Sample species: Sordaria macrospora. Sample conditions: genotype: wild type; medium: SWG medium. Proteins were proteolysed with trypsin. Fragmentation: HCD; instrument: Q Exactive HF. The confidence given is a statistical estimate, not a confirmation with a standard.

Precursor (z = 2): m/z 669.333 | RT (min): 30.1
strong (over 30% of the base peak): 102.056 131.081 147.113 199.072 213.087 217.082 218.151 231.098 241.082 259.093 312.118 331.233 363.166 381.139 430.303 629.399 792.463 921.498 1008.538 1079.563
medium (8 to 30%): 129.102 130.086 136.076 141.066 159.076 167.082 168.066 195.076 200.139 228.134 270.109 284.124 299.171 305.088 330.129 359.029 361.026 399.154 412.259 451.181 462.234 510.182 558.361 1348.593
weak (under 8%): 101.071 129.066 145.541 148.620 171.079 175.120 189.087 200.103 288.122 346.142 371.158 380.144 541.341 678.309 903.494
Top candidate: EEASEYAQVLAK
Posterior probability: 0.99
Molecular formula: C58H92N14O22
Calculated mass: 1336.6511 Da
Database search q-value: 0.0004
Source protein: 40S ribosomal protein S6 (SMACR_06262, A0A8S8ZJN1)
Protein's organism: Sordaria macrospora
Residues the ladder does not order: none
Fragment annotation: 101.071 imm(Q), 102.056 a1, 129.102 y1-H2O, 130.086 y1-NH3, 131.081 int AS-CO, 136.076 imm(Y), 141.066 int AS-H2O, 147.113 y1, 159.076 int AS, 189.087 int SE-CO, 199.072 int SE-H2O, 200.103 int AQ, 200.139 y2-H2O, 217.082 int SE, 218.151 y2, 228.134 int QV, 231.098 a2, 241.082 b2-H2O, 259.093 b2, 270.109 int EAS-H2O, 288.122 int EAS, 299.171 int AQV, 312.118 b3-H2O, 330.129 b3, 331.233 y3, 363.166 int YAQ, 380.144 int SEY, 399.154 b4-H2O, 430.303 y4, 451.181 int ASEY, 462.234 int YAQV, 558.361 y5, 629.399 y6, 792.463 y7, 903.494 y8-H2O, 921.498 y8, 1008.538 y9